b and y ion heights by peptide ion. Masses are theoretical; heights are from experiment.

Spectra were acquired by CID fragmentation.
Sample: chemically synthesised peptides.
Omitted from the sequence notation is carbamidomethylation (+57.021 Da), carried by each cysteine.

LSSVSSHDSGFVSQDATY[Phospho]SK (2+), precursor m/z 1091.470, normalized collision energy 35
979.377	100.00 [y8]
1203.564	77.98 [b12]
1533.682	64.01 [b15]
1369.567	60.01 [y12]
649.259	56.01 [y5]
813.374	52.00 [b8]
898.362	35.01 [y16^2]
1484.594	35.01 [y13]
764.286	33.01 [y6]
991.412	33.01 [y18^2]
1282.535	24.00 [y11]
1418.655	24.00 [b14]
947.896	23.00 [y17^2]
1034.928	22.00 [y19^2]
1078.445	22.00 [y9]
1604.719	22.00 [b16]
1104.496	21.00 [b11]
854.846	18.99 [y15^2]
578.222	18.01 [y4]
477.174	17.00 [y3]
900.406	17.00 [b9]
957.427	17.00 [b10]
1225.514	14.00 [y10]
1621.653	14.00 [y14]
1290.596	13.00 [b13]
1705.766	13.00 [b17]
1708.685	10.00 [y15]
698.347	8.00 [b7]
613.260	7.00 [y10^2]
974.902	7.00 [b18^2]
1795.717	7.00 [y16]
802.863	6.00 [b16^2]
1948.796	6.00 [b18]
811.330	5.00 [y14^2]
1018.418	4.00 [b19^2]
561.288	2.00 [b6]
602.286	2.00 [b12^2]
645.802	2.00 [b13^2]
685.287	2.00 [y12^2]
709.831	2.00 [b14^2]
892.345	2.00 [y7]
474.256	1.00 [b5]
479.217	1.00 [b10^2]
641.771	1.00 [y11^2]
742.801	1.00 [y13^2]

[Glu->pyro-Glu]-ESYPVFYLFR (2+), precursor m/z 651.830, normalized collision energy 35
435.271	100.00 [y3]
868.388	79.00 [b7]
745.403	75.98 [y5]
598.335	75.00 [y4]
471.266	68.99 [y7^2]
558.256	60.99 [b5]
705.324	60.01 [b6]
322.187	36.01 [y2]
981.472	34.01 [b8]
941.524	13.00 [y7]
552.797	11.00 [y8^2]
1128.540	9.00 [b9]
459.187	7.00 [b4]
844.472	5.00 [y6]
362.135	2.00 [b3]

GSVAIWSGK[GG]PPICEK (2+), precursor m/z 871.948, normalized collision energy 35
743.376	100.00 [y6]
1000.521	54.00 [b9]
1129.567	26.00 [y9]
1315.646	26.00 [y10]
1042.535	18.99 [y8]
436.186	8.00 [y3]
1307.711	8.00 [b12]
658.327	6.00 [y10^2]
985.514	6.00 [y7]
614.330	5.00 [b6]
428.250	4.00 [b5]
701.362	4.00 [b7]
714.869	4.00 [y11^2]
758.383	4.00 [b8]
315.166	3.00 [b4]
597.817	3.00 [b11^2]
646.323	3.00 [y5]
750.387	3.00 [y12^2]
843.438	3.00 [y14^2]
798.896	2.00 [b14^2]
1097.574	2.00 [b10]
1428.730	2.00 [y11]
1467.741	2.00 [b13]
799.922	1.00 [y13^2]
1596.784	1.00 [b14]

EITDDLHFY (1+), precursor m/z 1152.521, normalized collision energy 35
971.447	100.00 [b8]
824.378	60.01 [b7]
466.208	18.99 [y3]
579.293	8.00 [y4]
694.320	6.00 [y5]
687.320	5.00 [b6]
910.394	4.00 [y7]
574.235	3.00 [b5]
809.346	3.00 [y6]
1023.478	1.00 [y8]